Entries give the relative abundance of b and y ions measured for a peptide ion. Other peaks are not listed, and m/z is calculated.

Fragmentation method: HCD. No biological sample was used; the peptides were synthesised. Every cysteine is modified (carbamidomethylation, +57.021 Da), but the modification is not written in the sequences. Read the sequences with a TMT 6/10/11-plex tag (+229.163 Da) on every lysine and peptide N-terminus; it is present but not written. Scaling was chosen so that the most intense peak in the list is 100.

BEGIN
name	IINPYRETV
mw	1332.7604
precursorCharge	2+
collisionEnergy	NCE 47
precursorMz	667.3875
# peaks
118.086: 6% y(1)
219.134: 7% y(2)
343.254: 69% b(1)
456.338: 46% b(2)
493.803: 4% b(6)²⁺
504.278: 6% y(4)
570.381: 100% b(3)
667.434: 4% b(4)
764.394: 13% y(6)
830.497: 5% b(5)
878.437: 5% y(7)
991.521: 7% y(8)
END

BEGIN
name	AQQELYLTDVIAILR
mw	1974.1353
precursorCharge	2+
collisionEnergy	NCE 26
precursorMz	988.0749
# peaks
175.119: 42% y(1)
288.203: 15% y(2)
301.207: 40% b(1)
401.287: 10% y(3)
429.266: 31% b(2)
472.324: 12% y(4)
557.324: 21% b(3)
585.408: 9% y(5)
684.477: 100% y(6)
686.367: 40% b(4)
799.451: 41% b(5)
900.551: 21% y(8)
962.514: 31% b(6)
1013.635: 25% y(9)
1075.599: 16% b(7)
1176.699: 26% y(10)
1289.783: 13% y(11)
1291.673: 32% b(9)
1390.742: 6% b(10)
END

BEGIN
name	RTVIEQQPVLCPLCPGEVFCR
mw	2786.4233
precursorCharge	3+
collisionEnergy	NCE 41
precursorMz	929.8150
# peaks
175.119: 23% y(1)
335.150: 5% y(2)
386.271: 5% b(1)
414.761: 23% b(5)²⁺
478.790: 34% b(6)²⁺
482.218: 8% y(3)
542.819: 100% b(7)²⁺
581.286: 17% y(4)
586.387: 7% b(3)
591.346: 29% b(8)²⁺
640.880: 19% b(9)²⁺
697.422: 6% b(10)²⁺
699.471: 7% b(4)
767.350: 10% y(6)
828.514: 31% b(5)
864.403: 52% y(7)
956.573: 25% b(6)
1024.434: 18% y(8)
1084.631: 26% b(7)
1137.518: 5% y(9)
1234.571: 28% y(10)
1280.752: 3% b(9)
1394.601: 7% y(11)
1507.685: 7% y(12)
END

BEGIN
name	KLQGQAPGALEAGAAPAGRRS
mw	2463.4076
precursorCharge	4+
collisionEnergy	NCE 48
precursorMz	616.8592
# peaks
262.151: 9% y(2)
273.659: 1% y(5)²⁺
294.218: 18% b(1)²⁺
322.185: 12% y(6)²⁺
350.760: 13% b(2)²⁺
357.704: 6% y(7)²⁺
393.222: 1% y(8)²⁺
414.789: 29% b(3)²⁺
418.252: 1% y(3)
421.733: 3% y(9)²⁺
443.300: 26% b(4)²⁺
457.252: 13% y(10)²⁺
475.274: 2% y(4)
507.329: 99% b(5)²⁺
521.773: 4% y(11)²⁺
542.848: 100% b(6)²⁺
546.311: 2% y(5)
578.315: 3% y(12)²⁺
587.428: 16% b(1)
591.374: 5% b(7)²⁺
613.834: 2% y(13)²⁺
619.885: 88% b(8)²⁺
642.344: 2% y(14)²⁺
643.363: 9% y(6)
655.403: 48% b(9)²⁺
690.871: 5% y(15)²⁺
700.512: 5% b(2)
711.945: 8% b(10)²⁺
714.401: 3% y(7)
726.389: 2% y(16)²⁺
776.467: 3% b(11)²⁺
785.438: 2% y(8)
828.571: 5% b(3)
842.459: 4% y(9)
885.592: 6% b(4)
913.496: 4% y(10)
939.501: 1% y(20)²⁺
1013.651: 12% b(5)
1042.539: 2% y(11)
1084.688: 8% b(6)
1380.734: 1% y(15)
END